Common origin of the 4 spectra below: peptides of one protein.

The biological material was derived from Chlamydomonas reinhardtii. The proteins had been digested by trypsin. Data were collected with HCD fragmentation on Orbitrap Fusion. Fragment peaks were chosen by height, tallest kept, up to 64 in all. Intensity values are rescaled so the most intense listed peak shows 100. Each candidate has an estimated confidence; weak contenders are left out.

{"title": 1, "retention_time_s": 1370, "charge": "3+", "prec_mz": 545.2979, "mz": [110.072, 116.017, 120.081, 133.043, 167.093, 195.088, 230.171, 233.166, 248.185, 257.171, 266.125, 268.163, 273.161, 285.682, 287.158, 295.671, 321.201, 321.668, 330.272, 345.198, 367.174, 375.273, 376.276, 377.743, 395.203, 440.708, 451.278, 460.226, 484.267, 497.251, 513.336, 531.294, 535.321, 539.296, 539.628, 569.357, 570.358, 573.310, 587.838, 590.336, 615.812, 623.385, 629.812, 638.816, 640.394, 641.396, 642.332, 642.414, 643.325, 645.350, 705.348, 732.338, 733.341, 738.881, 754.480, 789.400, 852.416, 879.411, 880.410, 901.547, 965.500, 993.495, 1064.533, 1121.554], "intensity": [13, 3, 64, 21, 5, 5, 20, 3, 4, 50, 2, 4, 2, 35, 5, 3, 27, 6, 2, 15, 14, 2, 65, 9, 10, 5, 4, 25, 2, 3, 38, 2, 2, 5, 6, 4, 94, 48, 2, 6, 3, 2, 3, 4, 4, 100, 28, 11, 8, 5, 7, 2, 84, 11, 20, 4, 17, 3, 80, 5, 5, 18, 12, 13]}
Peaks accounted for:
y1 376.28
y2 513.34
y2^2 257.17
y3 570.36
y3^2 285.68
y4 641.40
y4^2 321.20
y5 754.48
y5^2 377.74
y6 901.55
y6^2 451.28
y7^2 531.29
y8^2 587.84
y9^2 645.35
b1 345.20
b2 460.23
b3 573.31
b4 733.34
b5 880.41
b6 993.50
b7 1064.53
b8 1121.55
b9^2 629.81
y4-18 623.39
a4 705.35
a5 852.42
a6 965.50
prec-18^3 539.30
prec-17^3 539.63
int(GH-28) 167.09
int(GH) 195.09
int(AGH) 266.13
imm(H) 110.07
imm(F) 120.08
imm(C(cam)) 133.04
whole tag 230.17
Best candidate: [TMT6plex]-N[Deamidated]DIC[Carbamidomethyl]FLAGHK[TMT6plex] - confident

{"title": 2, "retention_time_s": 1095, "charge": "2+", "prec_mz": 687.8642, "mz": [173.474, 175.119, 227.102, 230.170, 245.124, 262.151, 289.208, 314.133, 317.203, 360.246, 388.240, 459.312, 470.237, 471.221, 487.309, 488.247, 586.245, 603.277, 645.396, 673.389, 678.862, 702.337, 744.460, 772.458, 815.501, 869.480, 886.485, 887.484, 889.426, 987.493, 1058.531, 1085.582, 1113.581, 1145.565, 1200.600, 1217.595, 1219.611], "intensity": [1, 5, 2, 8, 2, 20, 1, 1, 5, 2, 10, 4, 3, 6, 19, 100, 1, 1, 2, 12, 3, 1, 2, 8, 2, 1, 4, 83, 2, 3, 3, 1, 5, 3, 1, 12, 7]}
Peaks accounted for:
y1 175.12
y2 262.15
y4 488.25
y5 603.28
y6 702.34
y8 987.49
y9 1058.53
b1 317.20
b2 388.24
b3 487.31
b4 673.39
b5 772.46
b6 887.48
b8 1113.58
y2-17 245.12
y4-18 470.24
y4-17 471.22
y5-17 586.25
b6-18 869.48
a1 289.21
a2 360.25
a3 459.31
a4 645.40
a5 744.46
a8 1085.58
prec-18^2 678.86
int(PE) 227.10
int(PES) 314.13
whole tag 230.17
Best candidate: [TMT6plex]-SAVWVDPESR - confident

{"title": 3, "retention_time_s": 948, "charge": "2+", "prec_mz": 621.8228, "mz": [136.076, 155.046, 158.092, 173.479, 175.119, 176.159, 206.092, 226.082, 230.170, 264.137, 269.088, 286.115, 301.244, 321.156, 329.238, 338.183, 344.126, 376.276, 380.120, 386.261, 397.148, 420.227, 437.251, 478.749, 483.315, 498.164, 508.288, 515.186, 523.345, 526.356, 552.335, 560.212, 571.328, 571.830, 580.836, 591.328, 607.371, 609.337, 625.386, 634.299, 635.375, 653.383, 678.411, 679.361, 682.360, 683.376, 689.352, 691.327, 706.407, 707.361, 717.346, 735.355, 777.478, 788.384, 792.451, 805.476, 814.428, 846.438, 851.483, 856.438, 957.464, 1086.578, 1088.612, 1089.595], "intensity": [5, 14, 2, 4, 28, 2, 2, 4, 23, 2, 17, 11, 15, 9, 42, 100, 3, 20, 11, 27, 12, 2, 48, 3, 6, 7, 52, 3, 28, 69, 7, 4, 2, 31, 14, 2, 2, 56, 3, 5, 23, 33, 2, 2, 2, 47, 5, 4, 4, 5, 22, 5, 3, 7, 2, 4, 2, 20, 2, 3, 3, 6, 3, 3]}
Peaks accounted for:
y1 175.12
y2 338.18
y3 437.25
y4 508.29
y5 609.34
b1 329.24
b2 386.26
b3 483.32
b5 735.36
y1-17 158.09
y2-17 321.16
y3-17 420.23
y5-18 591.33
b5-18 717.35
b6-18 788.38
a1 301.24
a5 707.36
imm(Y) 136.08
whole tag 230.17
Best candidate: [TMT6plex]-VGPC[Trioxidation]TAVYR - fairly confident

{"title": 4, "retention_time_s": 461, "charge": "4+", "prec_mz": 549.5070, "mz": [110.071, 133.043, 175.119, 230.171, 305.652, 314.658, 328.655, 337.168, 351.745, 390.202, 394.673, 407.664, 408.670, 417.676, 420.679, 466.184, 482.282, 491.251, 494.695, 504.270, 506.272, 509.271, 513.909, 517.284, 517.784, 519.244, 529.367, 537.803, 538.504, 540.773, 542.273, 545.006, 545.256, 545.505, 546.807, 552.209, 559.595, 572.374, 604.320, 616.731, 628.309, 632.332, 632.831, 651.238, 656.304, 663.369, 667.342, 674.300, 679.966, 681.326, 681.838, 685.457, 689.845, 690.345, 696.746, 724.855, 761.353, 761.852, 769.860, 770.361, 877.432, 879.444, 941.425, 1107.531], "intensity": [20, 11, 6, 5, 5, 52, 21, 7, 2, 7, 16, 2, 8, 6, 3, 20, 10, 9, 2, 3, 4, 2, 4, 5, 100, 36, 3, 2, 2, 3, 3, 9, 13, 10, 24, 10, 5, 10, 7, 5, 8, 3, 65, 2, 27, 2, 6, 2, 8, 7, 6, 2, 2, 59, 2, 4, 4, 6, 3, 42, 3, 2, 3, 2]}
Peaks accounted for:
y1 175.12
y4^2 351.75
y6^2 482.28
y7^2 546.81
y8^2 604.32
y9^2 632.83
y10^2 690.35
y11^2 770.36
y11^3 513.91
y12^3 559.60
b1 390.20
b2 519.24
b3 656.30
b3^2 328.66
b4^2 408.67
b5^2 466.18
b6^2 494.70
b7^2 552.21
b8^2 616.73
b9^2 696.75
b13^3 674.30
y3-17 572.37
y4-17 685.46
y7-18^2 537.80
y11-18^2 761.35
y11-17^2 761.85
a2 491.25
a3 628.31
prec-18^4 545.01
prec-17^4 545.26
imm(H) 110.07
imm(C(cam)) 133.04
whole tag 230.17
prec-17^4 13C 545.51
Best candidate: [TMT6plex]-C[Carbamidomethyl]EHC[Carbamidomethyl]N[Deamidated]GDEC[Carbamidomethyl]TIGK[TMT6plex]R - confident

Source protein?
Kazal-like domain-containing protein (CHLRE_14g632450v5, A0A2K3CYT0).

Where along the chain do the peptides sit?
SAVWVDPESR (533-542), VGPCTAVYR (738-746), CEHCNGDECTIGKR (971-984), NDICFLAGHK (985-994).

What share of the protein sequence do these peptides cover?
The sequence coverage is 43 of 1054 residues, equal to 4%.